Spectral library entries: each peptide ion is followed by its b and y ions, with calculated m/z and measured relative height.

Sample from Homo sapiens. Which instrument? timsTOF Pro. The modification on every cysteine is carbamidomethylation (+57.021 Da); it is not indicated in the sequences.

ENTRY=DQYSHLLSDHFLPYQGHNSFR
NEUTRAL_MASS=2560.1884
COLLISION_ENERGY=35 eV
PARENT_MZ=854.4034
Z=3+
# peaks
407.156 (324) (b3);
553.262 (999) (y9^2+);
598.770 (416) (b10^2+);
609.804 (611) (y10^2+);
631.247 (675) (b5);
660.321 (574) (y5);
672.304 (453) (b11^2+);
683.339 (564) (y11^2+);
728.846 (564) (b12^2+);
744.331 (435) (b6);
751.868 (416) (y12^2+);
857.415 (120) (b7);
858.904 (296) (b14^2+);
922.934 (92) (b15^2+);
951.444 (92) (b16^2+);
1008.465 (259) (y8);
1034.511 (213) (y17^2+);
1059.474 (490) (b9);
1105.517 (426) (y9);
1159.559 (379) (y19^2+);
1218.601 (102) (y10);
1365.670 (213) (y11)
$$$$

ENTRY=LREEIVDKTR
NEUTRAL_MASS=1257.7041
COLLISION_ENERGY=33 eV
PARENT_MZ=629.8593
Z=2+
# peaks
276.167 (586) (y2);
399.235 (423) (b3);
404.262 (999) (y3);
519.289 (327) (y4);
528.278 (403) (b4);
618.357 (375) (y5);
641.362 (884) (b5);
731.441 (480) (y6);
740.430 (106) (b6);
855.457 (778) (b7);
860.484 (692) (y7);
983.552 (317) (b8);
1084.600 (451) (b9)
$$$$

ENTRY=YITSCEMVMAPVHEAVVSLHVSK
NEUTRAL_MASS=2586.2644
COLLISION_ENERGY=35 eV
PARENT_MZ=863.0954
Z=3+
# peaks
277.155 (649) (b2);
603.336 (639) (y11^2+);
701.396 (490) (y13^2+);
736.915 (999) (y14^2+);
754.308 (260) (b6);
824.862 (260) (b14^2+);
851.969 (689) (y16^2+);
982.011 (519) (y18^2+);
1062.026 (370) (y19^2+);
1105.542 (230) (y20^2+);
1156.066 (120) (y21^2+);
1401.785 (340) (y13)
$$$$

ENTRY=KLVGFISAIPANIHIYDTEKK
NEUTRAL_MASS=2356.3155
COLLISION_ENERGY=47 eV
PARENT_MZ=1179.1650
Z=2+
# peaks
275.208 (852) (y2);
341.255 (557) (b3);
505.298 (459) (y4);
545.345 (934) (b5);
620.325 (164) (y5);
658.429 (180) (b6);
783.388 (852) (y6);
816.498 (410) (b8);
929.582 (999) (b9);
1097.672 (344) (b11);
1146.615 (180) (y9);
1211.715 (164) (b12);
1428.748 (442) (y12);
1699.901 (639) (y15)
$$$$

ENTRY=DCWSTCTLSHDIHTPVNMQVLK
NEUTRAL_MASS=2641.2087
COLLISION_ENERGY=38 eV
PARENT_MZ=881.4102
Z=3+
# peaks
244.166 (561) (y4^2+);
276.065 (932) (b2);
462.144 (270) (b3);
487.324 (382) (y4);
515.292 (258) (y9^2+);
549.176 (494) (b4);
618.364 (112) (y5);
697.877 (292) (y12^2+);
766.406 (258) (y13^2+);
807.327 (685) (b13^2+);
809.922 (595) (y14^2+);
857.851 (999) (b14^2+);
928.528 (494) (y8);
997.003 (449) (y17^2+);
1029.576 (270) (y9);
1047.527 (303) (y18^2+);
1091.043 (640) (y19^2+);
1184.083 (438) (y20^2+);
1279.719 (292) (y11);
1476.588 (281) (b12)
$$$$

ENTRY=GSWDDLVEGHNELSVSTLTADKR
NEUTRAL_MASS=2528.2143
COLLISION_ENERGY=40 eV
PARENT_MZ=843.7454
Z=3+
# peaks
295.666 (825) (y5^2+);
303.214 (622) (y2);
331.140 (565) (b3);
352.208 (268) (y6^2+);
446.167 (463) (b4);
446.248 (340) (y8^2+);
489.278 (188) (y4);
561.194 (80) (b5);
590.326 (514) (y5);
670.281 (463) (b12^2+);
674.278 (159) (b6);
703.410 (731) (y6);
717.383 (622) (y13^2+);
785.913 (376) (y14^2+);
804.457 (470) (y7);
814.424 (398) (y15^2+);
819.873 (456) (b15^2+);
863.389 (326) (b16^2+);
878.945 (449) (y16^2+);
891.489 (311) (y8);
928.479 (261) (y17^2+);
985.021 (434) (y18^2+);
990.558 (72) (y9);
1042.535 (333) (y19^2+);
1077.590 (232) (y10);
1096.469 (290) (b10);
1100.048 (999) (y20^2+);
1114.011 (405) (b21^2+);
1193.088 (195) (y21^2+);
1236.604 (391) (y22^2+)
$$$$

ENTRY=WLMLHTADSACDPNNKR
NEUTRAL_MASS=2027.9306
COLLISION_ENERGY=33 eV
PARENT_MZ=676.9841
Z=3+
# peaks
300.171 (471) (b2);
303.214 (496) (y2);
314.680 (528) (y5^2+);
341.181 (267) (b5^2+);
372.193 (312) (y6^2+);
431.211 (623) (b3);
452.209 (490) (y7^2+);
487.727 (64) (y8^2+);
531.243 (382) (y9^2+);
531.300 (153) (y4);
563.771 (325) (b10^2+);
588.757 (178) (y10^2+);
624.275 (223) (y11^2+);
628.353 (999) (y5);
674.799 (509) (y12^2+);
743.329 (293) (y13^2+);
743.379 (197) (y6);
782.402 (159) (b6);
799.871 (452) (y14^2+);
853.439 (261) (b7);
865.391 (312) (y15^2+);
903.410 (127) (y7);
921.933 (204) (y16^2+);
968.466 (153) (b8);
1055.498 (134) (b9);
1126.535 (140) (b10);
1348.591 (64) (y12);
1401.593 (382) (b12)
$$$$

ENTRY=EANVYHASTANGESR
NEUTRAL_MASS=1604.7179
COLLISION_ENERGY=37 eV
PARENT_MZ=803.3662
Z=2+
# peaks
262.151 (315) (y2);
315.130 (315) (b3);
414.198 (876) (b4);
562.258 (219) (y5);
577.262 (575) (b5);
633.295 (356) (y6);
714.321 (807) (b6);
734.343 (410) (y7);
785.358 (999) (b7);
821.375 (301) (y8);
892.412 (766) (y9);
1029.471 (630) (y10);
1192.534 (725) (y11)
$$$$

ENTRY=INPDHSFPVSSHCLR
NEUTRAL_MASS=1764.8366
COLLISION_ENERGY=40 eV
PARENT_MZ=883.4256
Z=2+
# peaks
288.203 (124) (y2);
440.214 (361) (b4);
577.273 (247) (b5);
664.305 (999) (b6);
672.325 (105) (y5);
759.357 (228) (y6);
811.373 (561) (b7);
955.478 (619) (y8);
1102.546 (742) (y9);
1189.578 (400) (y10);
1326.637 (209) (y11)
$$$$

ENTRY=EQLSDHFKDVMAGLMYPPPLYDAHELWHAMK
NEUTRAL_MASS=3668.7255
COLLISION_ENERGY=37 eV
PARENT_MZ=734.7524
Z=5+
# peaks
258.108 (502) (b2);
278.153 (146) (y2);
349.190 (333) (y3);
371.193 (82) (b3);
457.731 (263) (y7^2+);
486.249 (350) (y4);
526.261 (58) (y8^2+);
550.754 (64) (b9^2+);
561.779 (164) (y9^2+);
600.288 (321) (b10^2+);
619.293 (257) (y10^2+);
665.808 (240) (b11^2+);
672.329 (275) (y5);
700.824 (257) (y11^2+);
701.327 (269) (b12^2+);
710.310 (117) (b6);
729.838 (64) (b13^2+);
757.366 (310) (y12^2+);
785.413 (298) (y6);
786.380 (362) (b14^2+);
805.893 (345) (y13^2+);
851.900 (222) (b15^2+);
854.419 (999) (y14^2+);
857.379 (497) (b7);
902.946 (275) (y15^2+);
914.455 (275) (y7);
985.474 (64) (b8);
1049.998 (286) (y17^2+);
1051.514 (210) (y8);
1100.501 (134) (b9);
1122.551 (263) (y9);
1199.569 (58) (b10);
1237.578 (304) (y10);
1400.642 (275) (y11);
1401.647 (64) (b12);
1513.726 (64) (y12)
$$$$